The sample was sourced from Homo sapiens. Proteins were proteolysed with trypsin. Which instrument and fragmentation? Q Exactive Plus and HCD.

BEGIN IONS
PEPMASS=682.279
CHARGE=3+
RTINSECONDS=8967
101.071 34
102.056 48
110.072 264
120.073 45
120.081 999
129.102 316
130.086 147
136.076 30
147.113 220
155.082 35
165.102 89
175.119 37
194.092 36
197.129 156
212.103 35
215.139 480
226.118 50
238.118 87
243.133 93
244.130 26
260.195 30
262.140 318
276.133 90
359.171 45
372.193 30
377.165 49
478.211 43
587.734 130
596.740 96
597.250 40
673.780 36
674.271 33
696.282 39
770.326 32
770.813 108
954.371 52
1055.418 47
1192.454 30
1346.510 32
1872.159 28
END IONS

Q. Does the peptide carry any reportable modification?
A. Yes. Modification list: phosphorylation on T5.

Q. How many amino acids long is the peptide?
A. Length: 17 residues.

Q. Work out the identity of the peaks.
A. y1 +K 147.113, y2 +D 262.140, y3 +D 377.165, y4 +T 478.211, y6 +SM 696.282, y8 +EE 954.371, y9 +T 1055.418, y10^2 +H 596.740, y12^2 +PG 673.780, b2 +EL 243.133, y1-18 129.102, y1-17 130.086, y2-18 244.130, y10-18^2 587.734, b3-18 372.193, a1 102.056, a2 215.139, int(PG) 155.082, int(FQ) 276.133, immonium Q 101.071, immonium H 110.072, immonium F 120.081

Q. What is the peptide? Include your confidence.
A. ELFQT[+79.9663]PGHTEESMTDDK
Conf.: 0.99
Runners-up: n/a

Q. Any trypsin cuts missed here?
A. Missed sites: 0.

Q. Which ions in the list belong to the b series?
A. b2.

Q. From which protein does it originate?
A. Proliferation marker protein Ki-67 (MKI67, P46013), residues 1959 to 1975.

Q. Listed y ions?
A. y1, y2, y3, y4, y6, y8, y9, y10 and y12.